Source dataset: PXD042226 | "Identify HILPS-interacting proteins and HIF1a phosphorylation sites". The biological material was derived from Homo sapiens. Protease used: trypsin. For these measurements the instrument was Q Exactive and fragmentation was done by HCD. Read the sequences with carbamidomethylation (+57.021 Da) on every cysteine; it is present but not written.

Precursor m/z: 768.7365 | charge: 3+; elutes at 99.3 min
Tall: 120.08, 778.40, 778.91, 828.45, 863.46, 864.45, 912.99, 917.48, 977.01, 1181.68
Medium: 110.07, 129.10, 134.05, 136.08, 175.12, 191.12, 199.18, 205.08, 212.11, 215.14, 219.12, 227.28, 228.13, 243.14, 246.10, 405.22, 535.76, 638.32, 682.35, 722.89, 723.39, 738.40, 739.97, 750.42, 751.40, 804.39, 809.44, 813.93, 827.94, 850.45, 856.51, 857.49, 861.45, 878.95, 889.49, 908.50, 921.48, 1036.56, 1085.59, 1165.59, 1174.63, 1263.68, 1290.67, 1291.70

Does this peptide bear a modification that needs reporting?
No reportable modification.

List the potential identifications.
{"EREEFLIPIYHQVAVQFAD": "90%"}

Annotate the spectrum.
110.07	imm H
120.08	imm F
134.05	y1
136.08	imm Y
191.12	int. FA-CO
205.08	y2
219.12	int. FA
228.13	int. QV
738.40	int. PIYHQV
778.40	b12^2
778.91	b12^2 M+1
804.39	b6
827.94	b13^2
828.45	b13^2 M+1
863.46	b14^2
889.49	a7
912.99	b15^2
917.48	b7
977.01	b16^2
1290.67	b10

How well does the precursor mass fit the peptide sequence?
Compared with the calculated m/z (768.7268), the error amounts to +12.6 ppm.

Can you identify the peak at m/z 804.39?
The signal at m/z 804.39 corresponds to b6, namely the first 6 residues (EREEFL), charge 1+.

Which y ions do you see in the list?
y1 and y2.

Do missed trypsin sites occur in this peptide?
1 altogether: after R2.